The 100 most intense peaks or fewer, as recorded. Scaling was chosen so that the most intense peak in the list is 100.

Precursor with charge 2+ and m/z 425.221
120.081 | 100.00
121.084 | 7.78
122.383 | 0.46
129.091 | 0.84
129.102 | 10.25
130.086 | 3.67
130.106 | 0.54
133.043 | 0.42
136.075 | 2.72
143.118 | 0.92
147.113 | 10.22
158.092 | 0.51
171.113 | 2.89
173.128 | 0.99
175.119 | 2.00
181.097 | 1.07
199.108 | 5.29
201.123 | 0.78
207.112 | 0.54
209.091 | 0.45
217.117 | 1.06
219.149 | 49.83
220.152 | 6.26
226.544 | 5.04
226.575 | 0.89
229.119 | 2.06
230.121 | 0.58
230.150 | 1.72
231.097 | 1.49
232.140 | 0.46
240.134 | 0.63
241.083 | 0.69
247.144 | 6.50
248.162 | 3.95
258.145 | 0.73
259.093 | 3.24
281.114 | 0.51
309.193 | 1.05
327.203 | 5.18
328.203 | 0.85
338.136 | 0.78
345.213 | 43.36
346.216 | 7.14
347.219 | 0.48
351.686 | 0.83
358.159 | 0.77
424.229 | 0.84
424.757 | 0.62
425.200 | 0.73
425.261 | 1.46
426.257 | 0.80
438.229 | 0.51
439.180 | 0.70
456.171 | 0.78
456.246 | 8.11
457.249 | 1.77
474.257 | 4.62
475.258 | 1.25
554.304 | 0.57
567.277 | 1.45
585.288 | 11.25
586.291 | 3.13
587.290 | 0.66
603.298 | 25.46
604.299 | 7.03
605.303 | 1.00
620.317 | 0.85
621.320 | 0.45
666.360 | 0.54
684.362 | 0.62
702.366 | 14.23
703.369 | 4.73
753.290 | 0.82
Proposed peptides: {"FVEEPTK": 0.99}
Formula: C39H60N8O13
Calculated monoisotopic mass: 848.4280 Da
Bond coverage: 6 of 6
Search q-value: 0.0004
Neutral mass: 848.427 Da
Termini: one end was not made by the enzyme
Stretches of unproven order: none
Peak annotations: F immonium = 120.08 | a2 = 219.15 | y3 = 345.21 | y5 = 603.30 | y6 = 702.37 | y5-H2O = 585.29 | y1-H2O = 129.10 | y1 = 147.11 | y4-H2O = 456.25 | F immonium isotope = 121.08 | y3 isotope = 346.22 | y5 isotope = 604.30 | b2 = 247.14 | a2 isotope = 220.15 | int(PT) = 199.11 | y3-H2O = 327.20 | y6 isotope = 703.37 | y4 = 474.26 | y2 = 248.16 | y1-NH3 = 130.09 | int(EE) = 259.09 | y5-H2O isotope = 586.29 | int(PT-CO) = 171.11 | y4-NH3++ = 229.12 | y4-H2O isotope = 457.25 | y2-H2O = 230.15 | int(EE-CO) = 231.10 | y4 isotope = 475.26 | int(PT-H2O) = 181.10 | y5 2nd isotope = 605.30 | y3-H2O isotope = 328.20 | y6++ = 351.69 | int(VEE) = 358.16 | int(EE-H2O) = 241.08 | y5-H2O 2nd isotope = 587.29 | y6-H2O = 684.36 | y1-H2O isotope = 130.11 | y3 2nd isotope = 347.22

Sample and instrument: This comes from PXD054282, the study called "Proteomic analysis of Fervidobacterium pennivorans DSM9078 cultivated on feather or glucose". In terms of species, the sample is from Fervidobacterium pennivorans DSM 9078. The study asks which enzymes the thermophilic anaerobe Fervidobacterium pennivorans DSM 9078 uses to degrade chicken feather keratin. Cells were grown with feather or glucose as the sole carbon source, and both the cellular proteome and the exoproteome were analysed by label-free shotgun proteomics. Sample conditions: strain: DSM 9078; genome: CP003260. Proteins were subjected to digestion with trypsin. The data come from Orbitrap Exploris 480.